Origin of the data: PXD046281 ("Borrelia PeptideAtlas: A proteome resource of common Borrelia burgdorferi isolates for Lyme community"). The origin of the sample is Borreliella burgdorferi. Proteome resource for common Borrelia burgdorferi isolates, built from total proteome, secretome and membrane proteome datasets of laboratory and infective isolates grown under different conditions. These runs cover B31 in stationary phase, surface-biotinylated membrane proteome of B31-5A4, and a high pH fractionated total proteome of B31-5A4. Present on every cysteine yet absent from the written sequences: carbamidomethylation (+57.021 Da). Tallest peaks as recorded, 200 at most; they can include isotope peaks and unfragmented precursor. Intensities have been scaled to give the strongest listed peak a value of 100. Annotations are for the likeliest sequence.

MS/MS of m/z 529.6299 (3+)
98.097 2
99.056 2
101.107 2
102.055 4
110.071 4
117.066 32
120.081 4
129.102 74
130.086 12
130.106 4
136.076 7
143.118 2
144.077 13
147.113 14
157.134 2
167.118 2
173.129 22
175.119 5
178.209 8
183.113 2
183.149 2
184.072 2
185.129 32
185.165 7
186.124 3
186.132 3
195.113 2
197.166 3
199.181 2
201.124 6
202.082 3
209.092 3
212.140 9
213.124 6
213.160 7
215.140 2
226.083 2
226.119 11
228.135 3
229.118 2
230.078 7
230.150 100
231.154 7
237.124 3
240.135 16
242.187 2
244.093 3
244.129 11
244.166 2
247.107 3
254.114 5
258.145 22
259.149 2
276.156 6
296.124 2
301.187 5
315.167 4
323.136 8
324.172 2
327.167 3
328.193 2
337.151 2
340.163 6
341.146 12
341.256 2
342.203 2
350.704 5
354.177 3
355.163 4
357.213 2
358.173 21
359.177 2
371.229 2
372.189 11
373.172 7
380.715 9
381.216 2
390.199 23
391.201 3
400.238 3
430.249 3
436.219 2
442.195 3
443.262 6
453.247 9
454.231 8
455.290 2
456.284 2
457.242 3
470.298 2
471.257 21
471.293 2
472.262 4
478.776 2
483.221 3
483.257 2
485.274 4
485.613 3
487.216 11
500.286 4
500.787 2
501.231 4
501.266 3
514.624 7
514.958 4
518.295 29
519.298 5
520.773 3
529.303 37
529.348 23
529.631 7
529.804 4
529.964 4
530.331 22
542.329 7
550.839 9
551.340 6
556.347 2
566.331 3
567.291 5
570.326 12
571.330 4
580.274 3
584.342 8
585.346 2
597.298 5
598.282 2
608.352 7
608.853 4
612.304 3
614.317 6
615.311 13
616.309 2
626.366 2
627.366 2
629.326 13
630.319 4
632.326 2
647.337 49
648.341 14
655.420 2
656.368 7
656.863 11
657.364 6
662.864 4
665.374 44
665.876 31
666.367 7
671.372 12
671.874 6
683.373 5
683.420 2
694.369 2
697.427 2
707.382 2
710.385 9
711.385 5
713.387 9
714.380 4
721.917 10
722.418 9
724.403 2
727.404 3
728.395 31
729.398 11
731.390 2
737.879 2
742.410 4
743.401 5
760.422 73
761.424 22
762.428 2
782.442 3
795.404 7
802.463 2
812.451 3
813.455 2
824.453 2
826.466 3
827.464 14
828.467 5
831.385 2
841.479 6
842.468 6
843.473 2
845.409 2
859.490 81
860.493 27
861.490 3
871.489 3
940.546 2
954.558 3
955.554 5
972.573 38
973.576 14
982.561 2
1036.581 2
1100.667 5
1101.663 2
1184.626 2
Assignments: y8 859.490, y9 972.573, y10 1100.667, y10++ 550.839, b2 230.078, b3 358.173, b4 487.216, b5 615.311, b6 728.395, b11++ 629.326, y2-H2O 213.160, y8-H2O 841.479, y9-H2O 954.558, y9-NH3 955.554, y10-NH3++ 542.329, b3-H2O 340.163, b3-NH3 341.146, b5-H2O 597.298, b5-NH3 598.282, b6-H2O 710.385, a2 202.082, precursor+++ 529.631, internal NKE-H2O 354.177, internal EKL 371.229, internal NKE 372.189, internal EKLN 485.274, internal NKEK 500.286, imm. K 101.107, imm. E 102.055, b3 M+1 359.177, precursor+++ M+1 529.964, y10++ M+1 551.340, b5 M+1 616.309, b6-H2O M+1 711.385, b6 M+1 729.398, y8-H2O M+1 842.468, y8-H2O M+2 843.473, y8 M+1 860.493, y8 M+2 861.490, y9 M+1 973.576, y10 M+1 1101.663
Likeliest peptide: N(+0.98)NKEKLNQISSVIV
How sure: 0.80
Other candidates: NN(+0.98)KEKLNQISSVIV (prob. 0.20)
Localization is not certain.